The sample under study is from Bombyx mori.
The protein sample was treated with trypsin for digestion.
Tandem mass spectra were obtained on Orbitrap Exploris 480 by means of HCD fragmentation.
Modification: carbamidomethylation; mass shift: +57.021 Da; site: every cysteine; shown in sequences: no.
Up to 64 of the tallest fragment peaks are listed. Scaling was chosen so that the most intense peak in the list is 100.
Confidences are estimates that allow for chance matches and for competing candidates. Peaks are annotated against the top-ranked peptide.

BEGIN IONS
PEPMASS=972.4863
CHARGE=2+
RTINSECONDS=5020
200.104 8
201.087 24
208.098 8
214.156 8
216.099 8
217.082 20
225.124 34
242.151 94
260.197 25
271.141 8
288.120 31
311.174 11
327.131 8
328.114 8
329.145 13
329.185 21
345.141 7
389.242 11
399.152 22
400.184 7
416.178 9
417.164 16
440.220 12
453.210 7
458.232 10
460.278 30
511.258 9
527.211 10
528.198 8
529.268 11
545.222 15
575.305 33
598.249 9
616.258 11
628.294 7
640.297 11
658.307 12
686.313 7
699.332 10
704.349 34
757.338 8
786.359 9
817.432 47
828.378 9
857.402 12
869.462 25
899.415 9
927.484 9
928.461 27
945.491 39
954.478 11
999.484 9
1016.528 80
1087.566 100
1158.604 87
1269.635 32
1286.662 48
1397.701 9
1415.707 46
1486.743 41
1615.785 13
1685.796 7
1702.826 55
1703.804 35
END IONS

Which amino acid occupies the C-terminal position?
Lysine [K].

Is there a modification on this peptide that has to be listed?
No.

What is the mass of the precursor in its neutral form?
1942.958 Da, i.e. (m/z − 1.00728) × 2.

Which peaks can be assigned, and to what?
200.10 is internal QA, 201.09 is internal EA, 214.16 is a(2), 216.10 is internal QS, 217.08 is internal SE, 225.12 is b(2)-NH3, 242.15 is b(2), 260.20 is y(2), 271.14 is internal QAA, 288.12 is internal SEA, 311.17 is b(3)-H2O, 327.13 is internal QSE-H2O, 329.15 is internal AEQ, 329.19 is b(3), 345.14 is internal QSE, 389.24 is y(3), 400.18 is internal AEQA, 416.18 is internal QSEA, 417.16 is internal SEAE, 440.22 is b(4)-H2O, 460.28 is y(4), 511.26 is b(5)-H2O, 529.27 is b(5), 575.31 is y(5), 640.30 is b(6)-H2O, 658.31 is b(6), 704.35 is y(6), 786.36 is b(7), 817.43 is y(7), 857.40 is b(8), 927.48 is y(8)-H2O, 928.46 is y(8)-NH3, 945.49 is y(8), 999.48 is b(10), 1016.53 is y(9), 1087.57 is y(10), 1158.60 is y(11), 1269.64 is y(12)-NH3, 1286.66 is y(12), 1397.70 is y(13)-H2O, 1415.71 is y(13), 1486.74 is y(14), 1615.79 is y(15), 1685.80 is y(16)-NH3, 1702.83 is y(16)

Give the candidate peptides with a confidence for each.
LQSEAEQAAAQLEDAELK
Estimated confidence: 0.99

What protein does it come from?
Myosin heavy chain, non-muscle (A0A8R2QZ99), residues 1288 to 1305; the same sequence is also encoded elsewhere (other genes: 2).

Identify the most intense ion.
m/z 1087.566 is labelled y(10), which refers to the last 10 residues (AAQLEDAELK), charge 1+.